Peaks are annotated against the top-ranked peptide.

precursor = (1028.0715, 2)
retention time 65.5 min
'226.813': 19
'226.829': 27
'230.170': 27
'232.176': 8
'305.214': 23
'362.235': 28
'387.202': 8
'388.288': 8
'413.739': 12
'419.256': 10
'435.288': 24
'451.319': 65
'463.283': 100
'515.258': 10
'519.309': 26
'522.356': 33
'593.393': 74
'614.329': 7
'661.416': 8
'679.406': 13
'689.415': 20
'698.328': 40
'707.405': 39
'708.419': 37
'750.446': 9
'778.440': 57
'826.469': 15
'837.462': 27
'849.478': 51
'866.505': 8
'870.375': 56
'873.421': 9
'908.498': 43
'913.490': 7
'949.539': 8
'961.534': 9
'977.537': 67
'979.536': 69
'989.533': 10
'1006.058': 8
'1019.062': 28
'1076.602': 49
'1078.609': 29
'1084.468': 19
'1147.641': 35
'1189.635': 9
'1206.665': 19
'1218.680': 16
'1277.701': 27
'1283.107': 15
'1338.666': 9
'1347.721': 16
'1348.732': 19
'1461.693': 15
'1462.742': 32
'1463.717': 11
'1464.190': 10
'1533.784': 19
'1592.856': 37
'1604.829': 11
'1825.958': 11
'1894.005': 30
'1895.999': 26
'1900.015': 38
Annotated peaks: [(451.319, "y1"), (522.356, "y2"), (593.393, "y3"), (708.419, "y4"), (837.462, "y5"), (908.498, "y6"), (979.536, "y7"), (1078.609, "y8"), (1206.665, "y9"), (1277.701, "y10"), (1348.732, "y11"), (1592.856, "y13"), (362.235, "b1"), (463.283, "b2"), (707.405, "b4"), (778.440, "b5"), (849.478, "b6"), (977.537, "b7"), (1076.602, "b8"), (1147.641, "b9"), (1218.680, "b10"), (1347.721, "b11"), (1462.742, "b12"), (1533.784, "b13"), (1604.829, "b14"), (961.534, "y7-H2O"), (1189.635, "y9-NH3"), (435.288, "a2"), (679.406, "a4"), (750.446, "a5"), (949.539, "a7"), (1019.062, "precursor-H2O++"), (387.202, "internal PFAA"), (515.258, "internal PFAAQ"), (614.329, "internal PFAAQV"), (305.214, "cleaved tag")]
Top hit: (+304.21)-GTPFAAQVAAEDAAK(+304.21) 0.99
Chemical formula: C79[13C]14H149N19[15N]4O28
Precursor mass error: -0.4 ppm
Bond coverage: 13 of 14
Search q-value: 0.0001
Protein: Small ribosomal subunit protein uS11 (rpsK, Q6MJ34)
Taxon: Bdellovibrio bacteriovorus
Precursor neutral mass: 2054.128 Da
Likely interfering peptide: (+304.21)-VDGLHYFSDNK(+304.21)DVDGDQTYMR [z=3] - b2 519.309, b4 689.415, y5 698.328, b5 826.469, y7 870.375, b6 989.533, y9 1084.468, b9 1338.666

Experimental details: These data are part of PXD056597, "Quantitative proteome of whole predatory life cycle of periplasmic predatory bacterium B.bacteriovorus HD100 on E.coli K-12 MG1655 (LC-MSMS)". Biological source: Bdellovibrio bacteriovorus HD100. The sample: strain: HD100 and K-12 MG1655; material: cell pellet; genotype: wild type; medium: Ca/HEPES buffer. The enzyme used for digestion was trypsin. Acquired on Orbitrap Fusion Lumos.